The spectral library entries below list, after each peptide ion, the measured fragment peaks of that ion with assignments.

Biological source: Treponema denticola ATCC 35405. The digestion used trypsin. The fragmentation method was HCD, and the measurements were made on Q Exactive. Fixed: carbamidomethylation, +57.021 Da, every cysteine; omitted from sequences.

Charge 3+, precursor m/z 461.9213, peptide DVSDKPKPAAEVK
m/z 120.0809 I 0.051
m/z 122.0717 I 0.014
m/z 127.0868 I 0.120
m/z 128.0711 I 0.016
m/z 129.0659 I 0.012
m/z 129.1024 I 0.897 y1-H2O
m/z 130.0864 I 0.198 y1-NH3
m/z 136.0758 I 0.071
m/z 141.1022 I 0.039 int(PA-CO)
m/z 142.0864 I 0.131
m/z 143.1182 I 0.015
m/z 147.1130 I 0.230 y1
m/z 155.0816 I 0.011
m/z 157.0610 I 0.016
m/z 167.0935 I 0.024
m/z 169.0974 I 0.119 int(PA)
m/z 170.0817 I 0.043
m/z 173.0926 I 0.016 int(AE-CO)
m/z 175.0718 I 0.014 int(SD-CO)
m/z 175.1192 I 0.077
m/z 178.0626 I 0.022
m/z 187.1080 I 1.000 a2
m/z 195.0891 I 0.039
m/z 201.0874 I 0.028 int(AE)
m/z 201.1236 I 0.014
m/z 203.0665 I 0.016 int(SD)
m/z 207.1125 I 0.035
m/z 209.0924 I 0.016
m/z 214.0861 I 0.014
m/z 215.1026 I 0.062 b2
m/z 217.0823 I 0.026
m/z 226.1198 I 0.108
m/z 226.1551 I 0.220 int(KP)
m/z 227.1021 I 0.013
m/z 228.1709 I 0.028 y2-H2O
m/z 231.1227 I 0.014
m/z 233.1652 I 0.013
m/z 234.1455 I 0.013
m/z 240.1348 I 0.063 int(PAA)
m/z 244.1296 I 0.048 int(DK)
m/z 245.0777 I 0.032
m/z 246.1815 I 0.133 y2
m/z 257.1612 I 0.019
m/z 258.1445 I 0.037
m/z 272.1243 I 0.027 int(AAE)
m/z 273.1341 I 0.016 b5²⁺
m/z 275.2076 I 0.016
m/z 295.1410 I 0.017
m/z 301.1285 I 0.016
m/z 307.6787 I 0.020 y6²⁺
m/z 313.1511 I 0.040 int(SDK-H2O)
m/z 323.1711 I 0.013
m/z 325.1866 I 0.016
m/z 331.1613 I 0.020 int(SDK)
m/z 341.1822 I 0.014 int(DKP)
m/z 342.1551 I 0.014
m/z 354.2496 I 0.016 int(KPK)
m/z 357.2127 I 0.022 y3-H2O
m/z 369.1774 I 0.126 int(PAAE)
m/z 374.2401 I 0.010
m/z 396.2240 I 0.012
m/z 408.1797 I 0.029
m/z 413.2162 I 0.012
m/z 426.1905 I 0.013
m/z 428.2143 I 0.013 int(SDKP)
m/z 431.7281 I 0.016
m/z 440.2574 I 0.021
m/z 446.2608 I 0.042 y4
m/z 449.2458 I 0.013
m/z 465.2817 I 0.022 int(PKPAA)
m/z 468.2452 I 0.060 int(PAAEV)
m/z 472.2053 I 0.012
m/z 484.3002 I 0.031 y9²⁺
m/z 497.2696 I 0.013
m/z 517.2993 I 0.036 y5
m/z 521.2708 I 0.027
m/z 525.2638 I 0.014
m/z 539.2818 I 0.021
m/z 556.3102 I 0.025
m/z 580.7516 I 0.016
m/z 585.3302 I 0.055 y11²⁺
m/z 594.3249 I 0.047 int(PKPAAE)
m/z 596.3417 I 0.021 y6-H2O
m/z 614.3518 I 0.209 y6
m/z 640.2968 I 0.032
m/z 693.3964 I 0.037
m/z 722.4221 I 0.020
m/z 724.4069 I 0.014
m/z 742.4467 I 0.025 y7
m/z 778.3661 I 0.012
m/z 795.4211 I 0.015
m/z 821.4802 I 0.017
m/z 839.4996 I 0.120 y8
m/z 924.4796 I 0.048
m/z 1023.5357 I 0.016
Match probability: 0.99